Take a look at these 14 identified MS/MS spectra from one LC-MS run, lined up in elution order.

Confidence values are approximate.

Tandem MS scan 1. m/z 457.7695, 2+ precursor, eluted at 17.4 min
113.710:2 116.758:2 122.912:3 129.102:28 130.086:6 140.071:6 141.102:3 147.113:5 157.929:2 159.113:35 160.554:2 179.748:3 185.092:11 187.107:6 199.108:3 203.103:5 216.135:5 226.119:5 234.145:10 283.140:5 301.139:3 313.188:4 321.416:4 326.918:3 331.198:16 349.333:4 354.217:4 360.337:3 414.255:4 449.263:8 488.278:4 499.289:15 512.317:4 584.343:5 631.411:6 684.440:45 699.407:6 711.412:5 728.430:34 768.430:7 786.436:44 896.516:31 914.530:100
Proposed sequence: KSSLPAPSK (secure, 99%)
Marked peaks: 129.102 = y1-H2O | 130.086 = y1-NH3 | 147.113 = y1 | 199.108 = b2-NH3 | 216.135 = b2 | 234.145 = y2 | 313.188 = y3-H2O | 331.198 = y3 | 449.263 = precursor-NH3++ | 499.289 = y5 | 584.343 = b6 | 699.407 = y7 | 768.430 = b8 | 786.436 = y8 | 914.530 = precursor

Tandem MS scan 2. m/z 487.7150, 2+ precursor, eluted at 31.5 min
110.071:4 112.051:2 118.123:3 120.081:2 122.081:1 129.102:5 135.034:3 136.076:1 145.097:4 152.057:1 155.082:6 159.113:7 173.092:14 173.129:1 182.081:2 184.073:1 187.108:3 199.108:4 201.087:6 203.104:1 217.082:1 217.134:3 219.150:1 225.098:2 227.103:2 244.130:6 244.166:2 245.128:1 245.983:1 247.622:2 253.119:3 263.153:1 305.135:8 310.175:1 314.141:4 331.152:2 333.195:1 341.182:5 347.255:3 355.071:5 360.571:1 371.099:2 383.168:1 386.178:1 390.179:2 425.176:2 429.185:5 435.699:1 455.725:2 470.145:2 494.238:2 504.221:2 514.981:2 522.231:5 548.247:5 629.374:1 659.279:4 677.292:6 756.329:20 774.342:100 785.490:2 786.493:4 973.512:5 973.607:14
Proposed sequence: AEPEGTHSF (secure, 99%)
Marked peaks: 110.071 = H immonium | 120.081 = F immonium | 173.092 = a2 | 199.108 = EP-CO internal | 201.087 = b2 | 225.098 = HS internal | 227.103 = EP internal | 253.119 = y2 | 383.168 = GTHS internal | 390.179 = y3 | 425.176 = EGTH internal | 522.231 = PEGTH internal | 548.247 = y5 | 659.279 = y6-H2O | 677.292 = y6 | 756.329 = y7-H2O | 774.342 = y7

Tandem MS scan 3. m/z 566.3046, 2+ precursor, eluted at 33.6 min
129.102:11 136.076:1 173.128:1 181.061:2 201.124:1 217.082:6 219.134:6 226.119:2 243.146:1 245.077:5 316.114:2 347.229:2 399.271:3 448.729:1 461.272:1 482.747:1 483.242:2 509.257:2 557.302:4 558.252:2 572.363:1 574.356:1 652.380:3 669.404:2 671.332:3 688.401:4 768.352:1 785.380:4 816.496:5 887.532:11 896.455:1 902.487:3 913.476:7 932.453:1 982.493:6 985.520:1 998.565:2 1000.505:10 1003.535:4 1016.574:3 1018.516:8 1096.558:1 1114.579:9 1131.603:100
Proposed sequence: DEAKNINKSL (secure, 99%)
Marked peaks: 201.124 = y2-H2O | 217.082 = a2 | 219.134 = y2 | 245.077 = b2 | 316.114 = b3 | 347.229 = y3 | 448.729 = b8-NH3++ | 461.272 = y4 | 557.302 = precursor-H2O++ | 558.252 = b5 | 574.356 = y5 | 671.332 = b6 | 688.401 = y6 | 768.352 = b7-NH3 | 785.380 = b7 | 816.496 = y7 | 887.532 = y8 | 896.455 = b8-NH3 | 913.476 = b8 | 982.493 = b9-H2O | 998.565 = y9-H2O | 1000.505 = b9 | 1016.574 = y9 | 1131.603 = precursor

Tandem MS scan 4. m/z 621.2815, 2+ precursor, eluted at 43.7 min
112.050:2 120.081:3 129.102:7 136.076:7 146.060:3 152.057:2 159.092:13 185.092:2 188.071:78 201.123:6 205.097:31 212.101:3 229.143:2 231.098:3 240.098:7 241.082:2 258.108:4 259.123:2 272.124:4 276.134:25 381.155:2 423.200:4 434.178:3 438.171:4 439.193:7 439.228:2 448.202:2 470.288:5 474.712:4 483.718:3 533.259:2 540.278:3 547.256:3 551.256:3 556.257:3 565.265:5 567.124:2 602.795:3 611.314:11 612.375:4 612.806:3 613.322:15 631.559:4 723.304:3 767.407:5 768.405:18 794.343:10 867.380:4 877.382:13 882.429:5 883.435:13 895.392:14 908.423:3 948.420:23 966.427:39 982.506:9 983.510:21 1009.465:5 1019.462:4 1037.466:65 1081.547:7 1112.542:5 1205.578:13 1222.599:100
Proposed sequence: VEQGHDGATAAW (secure, 99%)
Marked peaks: 159.092 = W immonium | 201.123 = a2 | 205.097 = y1 | 276.134 = y2 | 381.155 = HDGA internal | 438.171 = QGHD internal | 439.193 = b9-H2O++ | 448.202 = b9++ | 474.712 = b10-H2O++ | 483.718 = b10++ | 551.256 = b5 | 723.304 = b7 | 794.343 = b8 | 867.380 = y9-H2O | 877.382 = b9-H2O | 895.392 = b9 | 948.420 = b10-H2O | 966.427 = b10 | 1009.465 = a11 | 1019.462 = b11-H2O | 1037.466 = b11
Likely interfering peptide: QEVDGVATTRY [z=2] - 258.108 = b2 | 439.228 = y3 | 540.278 = y4 | 611.314 = y5 | 767.407 = y7 | 882.429 = y8

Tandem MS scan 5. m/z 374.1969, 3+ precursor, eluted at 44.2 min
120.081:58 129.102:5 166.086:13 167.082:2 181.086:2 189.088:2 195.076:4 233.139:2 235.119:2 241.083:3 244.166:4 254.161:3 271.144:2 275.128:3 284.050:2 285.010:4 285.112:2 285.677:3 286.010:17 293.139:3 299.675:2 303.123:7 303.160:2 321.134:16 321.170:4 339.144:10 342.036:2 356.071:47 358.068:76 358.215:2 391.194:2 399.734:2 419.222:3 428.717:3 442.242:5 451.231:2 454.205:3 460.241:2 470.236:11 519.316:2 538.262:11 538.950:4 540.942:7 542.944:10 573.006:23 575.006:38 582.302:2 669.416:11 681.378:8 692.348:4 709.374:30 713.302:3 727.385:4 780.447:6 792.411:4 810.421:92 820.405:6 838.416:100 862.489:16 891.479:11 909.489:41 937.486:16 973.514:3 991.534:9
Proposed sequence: EEGRVREVF (secure, 99%)
Marked peaks: 120.081 = F immonium | 166.086 = y1 | 241.083 = b2-H2O | 428.717 = b7++ | 442.242 = EGRV internal | 454.205 = b4-H2O | 709.374 = b6-H2O | 727.385 = b6 | 838.416 = b7-H2O | 862.489 = y7 | 937.486 = b8-H2O | 973.514 = y8-H2O | 991.534 = y8

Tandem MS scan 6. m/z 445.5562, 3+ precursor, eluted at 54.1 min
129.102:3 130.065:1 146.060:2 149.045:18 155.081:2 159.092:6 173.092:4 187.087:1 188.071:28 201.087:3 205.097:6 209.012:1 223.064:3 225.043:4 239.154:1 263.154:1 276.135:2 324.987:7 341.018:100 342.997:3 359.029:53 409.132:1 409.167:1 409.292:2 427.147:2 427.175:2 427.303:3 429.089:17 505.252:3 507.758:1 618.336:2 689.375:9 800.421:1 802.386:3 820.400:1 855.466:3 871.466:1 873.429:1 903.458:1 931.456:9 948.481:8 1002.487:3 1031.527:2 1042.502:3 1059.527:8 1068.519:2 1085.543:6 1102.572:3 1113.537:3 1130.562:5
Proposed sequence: KEVDRTAMQAW (probable, 90%)
Marked peaks: 159.092 = W immonium | 187.087 = y1-H2O | 205.097 = y1 | 276.135 = y2 | 800.421 = b7 | 1031.527 = a9 | 1042.502 = b9-NH3 | 1059.527 = b9 | 1102.572 = a10 | 1113.537 = b10-NH3 | 1130.562 = b10

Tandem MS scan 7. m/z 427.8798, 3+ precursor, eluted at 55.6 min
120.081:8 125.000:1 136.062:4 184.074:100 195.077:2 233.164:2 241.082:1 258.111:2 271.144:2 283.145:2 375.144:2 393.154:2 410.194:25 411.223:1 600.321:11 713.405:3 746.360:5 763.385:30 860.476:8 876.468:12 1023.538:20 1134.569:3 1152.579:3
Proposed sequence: EEFLPRGDRY (probable, 90%)
Marked peaks: 120.081 = F immonium | 241.082 = b2-H2O | 746.360 = y6-NH3 | 763.385 = y6 | 876.468 = y7 | 1023.538 = y8 | 1134.569 = y9-H2O | 1152.579 = y9

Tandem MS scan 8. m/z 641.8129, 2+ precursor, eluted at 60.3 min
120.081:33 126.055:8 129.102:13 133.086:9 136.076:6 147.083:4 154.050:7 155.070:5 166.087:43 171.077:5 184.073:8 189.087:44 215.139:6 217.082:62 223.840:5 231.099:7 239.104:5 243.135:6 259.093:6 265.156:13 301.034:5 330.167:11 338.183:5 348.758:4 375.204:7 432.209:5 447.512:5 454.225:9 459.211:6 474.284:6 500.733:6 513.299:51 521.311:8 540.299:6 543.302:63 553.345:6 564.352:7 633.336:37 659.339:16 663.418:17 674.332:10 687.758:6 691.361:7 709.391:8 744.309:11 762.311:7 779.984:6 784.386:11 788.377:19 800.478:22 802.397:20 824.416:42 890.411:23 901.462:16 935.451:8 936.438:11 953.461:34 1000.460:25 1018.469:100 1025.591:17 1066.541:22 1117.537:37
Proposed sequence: SEIEDSTKQVF (secure, 99%)
Marked peaks: 120.081 = F immonium | 166.087 = y1 | 189.087 = a2 | 215.139 = EI-CO internal | 217.082 = b2 | 243.135 = EI internal | 265.156 = y2 | 330.167 = b3 | 375.204 = y3-H2O | 432.209 = DSTK internal | 459.211 = b4 | 500.733 = b9-H2O++ | 521.311 = y4 | 709.391 = y6 | 744.309 = b7-H2O | 762.311 = b7 | 824.416 = y7 | 890.411 = b8 | 935.451 = y8-H2O | 936.438 = y8-NH3 | 953.461 = y8 | 1000.460 = b9-H2O | 1018.469 = b9 | 1066.541 = y9 | 1117.537 = b10

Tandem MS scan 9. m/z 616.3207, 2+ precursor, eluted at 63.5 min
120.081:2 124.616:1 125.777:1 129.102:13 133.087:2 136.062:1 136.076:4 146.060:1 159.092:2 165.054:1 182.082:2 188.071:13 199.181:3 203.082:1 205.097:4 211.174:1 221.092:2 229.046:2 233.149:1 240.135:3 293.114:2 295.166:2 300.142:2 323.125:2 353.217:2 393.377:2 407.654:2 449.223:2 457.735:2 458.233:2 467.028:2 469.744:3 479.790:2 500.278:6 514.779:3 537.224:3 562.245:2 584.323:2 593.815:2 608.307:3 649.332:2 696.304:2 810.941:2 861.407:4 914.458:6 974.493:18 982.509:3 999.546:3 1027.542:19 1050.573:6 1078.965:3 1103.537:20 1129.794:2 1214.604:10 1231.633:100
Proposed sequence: KELEREELW (secure, 99%)
Marked peaks: 159.092 = W immonium | 205.097 = y1 | 240.135 = b2-H2O | 353.217 = b3-H2O | 449.223 = b7-NH3++ | 457.735 = b7++ | 861.407 = y6 | 914.458 = b7 | 974.493 = y7 | 999.546 = a8 | 1027.542 = b8 | 1103.537 = y8 | 1231.633 = precursor

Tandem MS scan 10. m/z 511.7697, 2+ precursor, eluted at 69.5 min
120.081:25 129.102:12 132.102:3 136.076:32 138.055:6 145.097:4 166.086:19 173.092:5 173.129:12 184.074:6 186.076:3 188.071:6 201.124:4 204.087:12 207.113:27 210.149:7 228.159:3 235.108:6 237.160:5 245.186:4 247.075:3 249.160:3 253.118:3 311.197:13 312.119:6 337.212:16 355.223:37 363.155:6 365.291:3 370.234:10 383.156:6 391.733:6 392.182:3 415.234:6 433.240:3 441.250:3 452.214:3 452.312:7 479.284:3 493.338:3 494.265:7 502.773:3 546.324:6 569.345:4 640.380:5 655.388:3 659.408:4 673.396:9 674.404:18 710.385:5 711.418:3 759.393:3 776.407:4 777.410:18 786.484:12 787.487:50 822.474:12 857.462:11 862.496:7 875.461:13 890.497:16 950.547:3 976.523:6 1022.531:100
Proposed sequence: (-17.03)-QEAAAKKFF (probable, 90%)
Marked peaks: 120.081 = F immonium | 166.086 = y1 | 312.119 = b3 | 383.156 = b4 | 391.733 = y7++ | 441.250 = y3 | 569.345 = y4 | 640.380 = y5 | 710.385 = b7 | 711.418 = y6 | 1022.531 = precursor

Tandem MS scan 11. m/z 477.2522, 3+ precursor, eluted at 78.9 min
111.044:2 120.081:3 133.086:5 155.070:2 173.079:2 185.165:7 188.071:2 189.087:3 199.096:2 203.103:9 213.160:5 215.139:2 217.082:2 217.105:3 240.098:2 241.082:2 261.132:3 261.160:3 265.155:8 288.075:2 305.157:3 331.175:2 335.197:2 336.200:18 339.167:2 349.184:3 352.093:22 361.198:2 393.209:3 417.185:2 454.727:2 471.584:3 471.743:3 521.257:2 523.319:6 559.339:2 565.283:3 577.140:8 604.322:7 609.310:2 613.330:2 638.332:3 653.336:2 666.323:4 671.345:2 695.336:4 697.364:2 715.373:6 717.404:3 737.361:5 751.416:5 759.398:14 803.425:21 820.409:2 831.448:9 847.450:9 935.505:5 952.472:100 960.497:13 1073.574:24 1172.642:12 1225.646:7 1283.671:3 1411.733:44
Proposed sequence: QEVLENLKDRW (secure, 99%)
Marked peaks: 240.098 = b2-H2O | 241.082 = b2-NH3 | 339.167 = b3-H2O | 361.198 = y2 | 471.743 = y7-H2O++ | 604.322 = y4 | 613.330 = b10++ | 695.336 = b6-H2O | 715.373 = precursor++ | 717.404 = y5 | 831.448 = y6 | 960.497 = y7 | 1073.574 = y8 | 1172.642 = y9 | 1225.646 = b10 | 1283.671 = y10-H2O

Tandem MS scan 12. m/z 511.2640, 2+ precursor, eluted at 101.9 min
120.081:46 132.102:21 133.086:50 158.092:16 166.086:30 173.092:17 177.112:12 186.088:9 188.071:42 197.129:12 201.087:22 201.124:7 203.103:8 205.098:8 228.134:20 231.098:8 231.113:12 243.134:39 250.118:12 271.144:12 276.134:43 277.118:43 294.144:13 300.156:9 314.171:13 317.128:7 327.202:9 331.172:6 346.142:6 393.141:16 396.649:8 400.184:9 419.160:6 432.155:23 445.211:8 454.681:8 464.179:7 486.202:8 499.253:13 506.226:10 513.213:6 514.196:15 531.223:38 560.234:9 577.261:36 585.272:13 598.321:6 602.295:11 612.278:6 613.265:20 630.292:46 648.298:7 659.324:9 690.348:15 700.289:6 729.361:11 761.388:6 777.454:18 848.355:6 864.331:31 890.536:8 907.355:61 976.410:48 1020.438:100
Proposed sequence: NYDIAIAEL (probable, 90%)
Marked peaks: 132.102 = y1 | 243.134 = y2-H2O | 250.118 = a2 | 314.171 = y3-H2O | 393.141 = b3 | 506.226 = b4 | 560.234 = b5-NH3 | 577.261 = b5 | 690.348 = b6 | 761.388 = b7
Likely interfering peptide: NAMDVVVQF [z=2] - 166.086 = y1 | 186.088 = b2 | 294.144 = y2 | 317.128 = b3 | 432.155 = b4 | 531.223 = b5 | 630.292 = b6 | 729.361 = b7

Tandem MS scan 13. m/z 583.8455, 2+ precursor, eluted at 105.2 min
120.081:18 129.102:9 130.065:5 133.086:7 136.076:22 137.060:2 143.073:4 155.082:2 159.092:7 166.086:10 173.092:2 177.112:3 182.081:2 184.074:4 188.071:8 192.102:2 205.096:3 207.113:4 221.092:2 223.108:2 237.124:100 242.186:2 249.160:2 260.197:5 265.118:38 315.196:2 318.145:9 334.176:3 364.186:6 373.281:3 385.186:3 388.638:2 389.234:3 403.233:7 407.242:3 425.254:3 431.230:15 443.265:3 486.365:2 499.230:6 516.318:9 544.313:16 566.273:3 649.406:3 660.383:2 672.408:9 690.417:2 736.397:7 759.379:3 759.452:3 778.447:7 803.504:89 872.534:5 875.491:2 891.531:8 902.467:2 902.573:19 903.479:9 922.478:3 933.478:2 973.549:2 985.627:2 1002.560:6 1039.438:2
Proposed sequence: TYVPGYLLKL (secure, 99%)
Marked peaks: 136.076 = Y immonium | 155.082 = PG internal | 221.092 = GY internal | 237.124 = a2 | 242.186 = y2-H2O | 260.197 = y2 | 265.118 = b2 | 318.145 = PGY internal | 334.176 = GYL internal | 364.186 = b3 | 373.281 = y3 | 431.230 = PGYL internal | 486.365 = y4 | 544.313 = PGYLL internal | 672.408 = PGYLLK internal | 803.504 = y7 | 902.573 = y8

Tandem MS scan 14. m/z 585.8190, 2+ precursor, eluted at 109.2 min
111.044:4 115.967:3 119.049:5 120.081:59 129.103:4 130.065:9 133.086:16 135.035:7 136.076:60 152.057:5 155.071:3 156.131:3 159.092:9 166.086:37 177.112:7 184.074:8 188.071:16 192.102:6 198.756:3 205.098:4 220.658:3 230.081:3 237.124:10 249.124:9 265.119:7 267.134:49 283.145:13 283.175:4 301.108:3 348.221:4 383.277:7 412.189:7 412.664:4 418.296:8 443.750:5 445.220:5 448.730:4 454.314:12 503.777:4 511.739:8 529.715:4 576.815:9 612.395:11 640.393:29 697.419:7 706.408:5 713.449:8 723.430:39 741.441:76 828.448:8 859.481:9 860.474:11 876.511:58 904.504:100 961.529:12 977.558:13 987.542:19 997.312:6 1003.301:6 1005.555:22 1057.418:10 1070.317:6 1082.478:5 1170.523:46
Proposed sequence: RILAWTYTF (secure, 99%)
Marked peaks: 120.081 = F immonium | 136.076 = Y immonium | 159.092 = W immonium | 166.086 = y1 | 237.124 = TY-CO internal | 249.124 = y2-H2O | 265.119 = TY internal | 267.134 = y2 | 383.277 = b3 | 412.189 = y3-H2O | 443.750 = b7-H2O++ | 454.314 = b4 | 576.815 = precursor-H2O++ | 612.395 = a5 | 640.393 = b5 | 713.449 = a6 | 723.430 = b6-H2O | 741.441 = b6 | 876.511 = a7 | 904.504 = b7 | 977.558 = a8 | 987.542 = b8-H2O | 1005.555 = b8

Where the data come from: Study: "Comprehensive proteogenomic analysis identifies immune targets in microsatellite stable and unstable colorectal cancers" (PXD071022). Biological source: Homo sapiens. Sample conditions: material: primary tumor tissue (sigmoid colon); clinical group: colon adenocarcinoma; extract: HLA class I peptides (W6/32 immunoprecipitation). No protease was used to prepare these peptides. MS instrument: Orbitrap Ascend.